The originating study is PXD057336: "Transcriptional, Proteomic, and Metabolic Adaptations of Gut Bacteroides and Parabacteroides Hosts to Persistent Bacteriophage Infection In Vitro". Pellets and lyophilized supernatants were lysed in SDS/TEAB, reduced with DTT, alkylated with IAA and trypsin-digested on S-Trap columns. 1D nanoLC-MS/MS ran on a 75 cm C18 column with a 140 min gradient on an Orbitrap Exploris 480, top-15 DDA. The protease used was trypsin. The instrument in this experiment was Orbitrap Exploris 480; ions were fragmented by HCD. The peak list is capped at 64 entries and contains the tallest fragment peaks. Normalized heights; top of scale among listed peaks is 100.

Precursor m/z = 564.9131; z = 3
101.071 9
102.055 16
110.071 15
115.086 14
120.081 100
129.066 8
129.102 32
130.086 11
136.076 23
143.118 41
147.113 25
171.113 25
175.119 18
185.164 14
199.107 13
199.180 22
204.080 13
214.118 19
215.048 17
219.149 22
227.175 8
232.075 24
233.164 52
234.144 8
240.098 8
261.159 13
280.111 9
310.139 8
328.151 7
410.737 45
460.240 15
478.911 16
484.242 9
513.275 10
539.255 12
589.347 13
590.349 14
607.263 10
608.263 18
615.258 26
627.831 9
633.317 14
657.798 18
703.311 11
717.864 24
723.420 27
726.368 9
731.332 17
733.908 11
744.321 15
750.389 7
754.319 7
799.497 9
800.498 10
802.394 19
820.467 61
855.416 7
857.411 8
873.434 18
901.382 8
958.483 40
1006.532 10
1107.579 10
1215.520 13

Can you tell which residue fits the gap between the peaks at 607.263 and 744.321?
Spacing 137.058 -> histidine (H), residue mass 137.059.

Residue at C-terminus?
Residue: lysine (K).

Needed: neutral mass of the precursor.
Neutral mass: 1691.717 Da; formula: (m/z − 1.00728) × 3.

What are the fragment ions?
{"147.11": "y(1) +K", "607.26": "y(4) +NC[Carbamidomethyl]W", "744.32": "y(5) +H", "857.41": "y(6) +L", "1215.52": "y(9) +DEN", "608.26": "y(9)(2+)", "657.80": "y(10)(2+) +V", "731.33": "y(11)(2+) +F", "232.08": "b(2) +AC[Carbamidomethyl]", "129.10": "y(1)-H2O", "130.09": "y(1)-NH3", "204.08": "a(2)", "102.06": "immonium E", "110.07": "immonium H", "120.08": "immonium F"}

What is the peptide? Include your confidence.
AC[Carbamidomethyl]FVDENLHNC[Carbamidomethyl]WK
Match probability: 99%
Further peaks fit a co-eluting peptide: FLPTETGEPPLGHATK (3+, m/z 565.63): b(2) 261.16, y(5) 513.28, y(8) 820.47, y(10) 1006.53, y(11) 1107.58